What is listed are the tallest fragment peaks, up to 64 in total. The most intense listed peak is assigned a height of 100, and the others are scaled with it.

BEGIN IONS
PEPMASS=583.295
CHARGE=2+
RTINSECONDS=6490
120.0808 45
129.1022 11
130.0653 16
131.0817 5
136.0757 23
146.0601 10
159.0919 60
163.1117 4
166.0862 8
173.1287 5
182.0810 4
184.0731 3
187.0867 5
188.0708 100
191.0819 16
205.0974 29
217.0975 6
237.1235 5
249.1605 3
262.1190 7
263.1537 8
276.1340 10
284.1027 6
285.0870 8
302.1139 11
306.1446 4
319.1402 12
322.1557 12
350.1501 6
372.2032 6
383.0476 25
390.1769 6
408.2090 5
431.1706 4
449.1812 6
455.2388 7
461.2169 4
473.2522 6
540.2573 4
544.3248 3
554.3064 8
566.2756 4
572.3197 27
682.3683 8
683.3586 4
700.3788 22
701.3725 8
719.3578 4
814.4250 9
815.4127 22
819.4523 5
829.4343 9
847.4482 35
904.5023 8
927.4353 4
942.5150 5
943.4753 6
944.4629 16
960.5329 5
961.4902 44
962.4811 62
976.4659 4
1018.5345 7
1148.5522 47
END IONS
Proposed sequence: KGWTVQFNW, 0.99
PTMs: none
Chemical formula: C57H76N14O13
Calculated mass: 1164.5716 Da
Intensity explained: 45%
Backbone bonds with an ion: 6 of 8
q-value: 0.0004
Protein: Phosphatidylinositol 4,5-bisphosphate 3-kinase catalytic subunit gamma isoform (PIK3CG, P48736)
Residues: 1078-1086
Species: Homo sapiens
Precursor neutral mass: 1164.575 Da
Order taken from the database: K1-W3
Assigned peaks:
- 120.08: imm F
- 159.09: imm W
- 187.09: y1-H2O
- 205.10: y1
- 262.12: int(FN)
- 276.13: int(QF)
- 302.11: y2-NH3
- 319.14: y2
- 372.20: b3
- 390.18: int(QFN)
- 449.18: y3-NH3
- 455.24: b4-H2O
- 473.25: b4
- 544.32: a5
- 554.31: b5-H2O
- 572.32: b5
- 682.37: b6-H2O
- 683.36: b6-NH3
- 700.38: b6
- 819.45: a7
- 829.43: b7-H2O
- 847.45: b7
- 943.48: b8-H2O
- 944.46: b8-NH3
- 961.49: b8

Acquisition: The material is from Homo sapiens. Protease digestion: not performed. Measured on Orbitrap Ascend.